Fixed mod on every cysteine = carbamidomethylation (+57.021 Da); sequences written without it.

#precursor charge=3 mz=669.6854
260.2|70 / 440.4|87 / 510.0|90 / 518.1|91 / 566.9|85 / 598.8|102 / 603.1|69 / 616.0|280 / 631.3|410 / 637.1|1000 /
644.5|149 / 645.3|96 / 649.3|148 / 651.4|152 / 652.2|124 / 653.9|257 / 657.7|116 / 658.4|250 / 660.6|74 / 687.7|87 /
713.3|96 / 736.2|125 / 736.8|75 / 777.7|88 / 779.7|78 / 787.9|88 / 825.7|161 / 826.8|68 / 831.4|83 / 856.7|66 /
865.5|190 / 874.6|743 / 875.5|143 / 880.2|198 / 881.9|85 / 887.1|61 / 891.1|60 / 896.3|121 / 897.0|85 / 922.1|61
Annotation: 260.2 -> y2 | 518.1 -> b5-H2O or y9-H3PO4++ | 598.8 -> b11-H3PO4++ | 616.0 -> y10++ | 631.3 -> b6-H2O or y11-H3PO4++ | 637.1 -> prec-H3PO4+++ | 649.3 -> b6 | 713.3 -> y6 | 736.2 -> y12++ | 825.7 -> b15-H3PO4++ | 865.5 -> b15-H2O++ | 874.6 -> b15++ | 880.2 -> y15++ or y7 | 881.9 -> b16-H3PO4++ | 922.1 -> b16-H2O++
Top hit: (pyro)-QHSSILKPPRS(ph)PLQDLK
Est. probability: 65%
Alternatives: (pyro)-QHS(ph)SILKPPRSPLQDLK 15%; (pyro)-QHSS(ph)ILKPPRSPLQDLK 15%
Species: Mus musculus

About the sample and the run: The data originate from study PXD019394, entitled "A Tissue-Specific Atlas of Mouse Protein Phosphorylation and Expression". The origin of the sample is Mus musculus. The sample: run type: fraction series; material: testis; extract: phosphopeptides, SCX-IMAC enrichment; fraction: 12. Proteins were subjected to digestion with trypsin. Instrument: LTQ Orbitrap; fragmentation: CID. Fragment m/z values are accurate only to about 0.5.